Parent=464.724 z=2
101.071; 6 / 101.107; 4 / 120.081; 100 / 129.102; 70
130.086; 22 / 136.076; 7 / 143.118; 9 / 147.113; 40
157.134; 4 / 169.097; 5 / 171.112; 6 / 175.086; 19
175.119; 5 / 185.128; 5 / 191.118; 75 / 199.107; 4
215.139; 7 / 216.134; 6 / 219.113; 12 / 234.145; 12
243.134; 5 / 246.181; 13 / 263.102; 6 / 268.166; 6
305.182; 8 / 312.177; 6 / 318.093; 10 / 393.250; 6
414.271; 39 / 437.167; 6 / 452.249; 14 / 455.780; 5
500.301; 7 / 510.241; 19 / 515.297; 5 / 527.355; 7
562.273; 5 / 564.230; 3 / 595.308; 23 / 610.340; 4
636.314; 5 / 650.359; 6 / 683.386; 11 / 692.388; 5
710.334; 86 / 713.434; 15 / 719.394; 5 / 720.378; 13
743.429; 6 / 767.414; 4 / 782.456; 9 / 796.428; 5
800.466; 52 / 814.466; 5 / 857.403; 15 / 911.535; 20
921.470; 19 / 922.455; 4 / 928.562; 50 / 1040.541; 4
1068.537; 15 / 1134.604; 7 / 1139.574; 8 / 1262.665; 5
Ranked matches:
- AFDSDFVK [0.99]
Modified residues: none | Calculated mass: 927.4338 Da | Explained intensity: 48% | Bond coverage: 6 of 7 | Precursor neutral mass: 927.433 Da
Peak assignments: 120.081 Imm-F | 710.334 y6 | 191.118 a2 | 129.102 y1-H2O | 147.113 y1 | 595.308 y5 | 130.086 y1-NH3 | 857.403 y7 | 246.181 y2 | 219.113 b2 | 318.093 internal-DSD | 393.250 y3 | 101.107 Imm-K

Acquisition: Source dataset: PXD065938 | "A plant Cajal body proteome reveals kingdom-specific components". Taxonomy: Nicotiana benthamiana. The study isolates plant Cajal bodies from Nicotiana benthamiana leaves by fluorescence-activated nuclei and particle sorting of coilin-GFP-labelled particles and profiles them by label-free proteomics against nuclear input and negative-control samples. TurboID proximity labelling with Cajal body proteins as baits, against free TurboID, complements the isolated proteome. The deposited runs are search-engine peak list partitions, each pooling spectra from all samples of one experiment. Sample details: material: leaf nuclear fractions and isolated Cajal bodies; extract: fluorescence-activated sorted nuclei and particles, crosslink reversed; method: label-free, Orbitrap Exploris 480, top20 HCD; pooled peak list. Enzyme used for proteolysis: trypsin. The peak lists were processed by MaxQuant, which moves fragments of known charge to their 1+ m/z.